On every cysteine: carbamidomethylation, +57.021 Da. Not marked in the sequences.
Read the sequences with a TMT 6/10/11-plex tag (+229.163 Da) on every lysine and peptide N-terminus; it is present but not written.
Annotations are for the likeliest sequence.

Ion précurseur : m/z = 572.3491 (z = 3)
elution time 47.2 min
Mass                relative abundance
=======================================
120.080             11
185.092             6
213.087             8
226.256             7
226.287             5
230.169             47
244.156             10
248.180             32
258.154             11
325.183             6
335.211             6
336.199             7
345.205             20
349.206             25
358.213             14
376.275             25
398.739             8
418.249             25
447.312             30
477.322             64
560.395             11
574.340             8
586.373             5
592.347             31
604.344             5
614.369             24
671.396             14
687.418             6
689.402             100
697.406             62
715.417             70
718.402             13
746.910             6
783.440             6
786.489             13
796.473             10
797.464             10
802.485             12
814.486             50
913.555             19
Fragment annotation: {"376.275": "y1 +K", "477.322": "y2 +T", "592.347": "y3 +D", "689.402": "y4 +P", "345.205": "y4^2+", "802.485": "y5 +L", "418.249": "b2 +ST", "614.369": "b4 +PV", "715.417": "b5 +T", "814.486": "b6 +V", "913.555": "b7 +V", "574.340": "y3-H2O", "671.396": "y4-H2O", "336.199": "y4-H2O^2+", "697.406": "b5-H2O", "796.473": "b6-H2O", "586.373": "a4", "687.418": "a5", "786.489": "a6", "185.092": "int PD-CO", "213.087": "int PD", "230.169": "intact tag"}
First choice: STPVTVVLPDTK
Match confidence: 0.99
Modifications: only the fixed ones
Elemental formula: C72[13C]8H137N15[15N]2O23
Precursor mass error: -1.6 ppm
Explained intensity: 74%
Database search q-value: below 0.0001
Protein match: 116 kDa U5 small nuclear ribonucleoprotein component (EFTUD2, Q15029)
Taxon: Homo sapiens
Measured neutral mass: 1714.025 Da

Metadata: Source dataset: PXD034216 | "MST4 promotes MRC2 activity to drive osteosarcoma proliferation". Sampled organism(s): Homo sapiens. Conditions of this sample: strain: SaOS-2; material: osteosarcoma cells; tmt mix: MST4 overexpression and empty vector control, three replicates each. The digestion used trypsin. Instrument: Orbitrap Fusion; fragmentation: HCD.